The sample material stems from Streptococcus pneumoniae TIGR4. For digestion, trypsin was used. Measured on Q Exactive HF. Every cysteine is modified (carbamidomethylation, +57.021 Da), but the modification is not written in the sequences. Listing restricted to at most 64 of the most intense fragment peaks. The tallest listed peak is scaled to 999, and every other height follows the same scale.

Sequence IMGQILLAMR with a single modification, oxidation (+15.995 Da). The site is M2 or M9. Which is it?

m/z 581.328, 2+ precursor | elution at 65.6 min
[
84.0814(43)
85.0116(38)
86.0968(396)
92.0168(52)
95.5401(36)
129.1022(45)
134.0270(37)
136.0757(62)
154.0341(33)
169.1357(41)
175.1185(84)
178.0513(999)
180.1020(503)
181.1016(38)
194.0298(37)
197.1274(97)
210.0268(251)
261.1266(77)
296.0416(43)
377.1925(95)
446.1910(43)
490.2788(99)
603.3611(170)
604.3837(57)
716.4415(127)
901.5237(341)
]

The peptide is IM[Oxidation]GQILLAMR, with the modification on M2. y5 at 603.3611, y6 at 716.4415 and y8 at 901.5237: consistent with M2, not with M9.

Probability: 0.99
Fragment ions: 86.0968 is imm L/I, 175.1185 is y1, 197.1274 is b2-CH4SO, 261.1266 is b2, 377.1925 is y3, 490.2788 is y4, 603.3611 is y5, 716.4415 is y6, 901.5237 is y8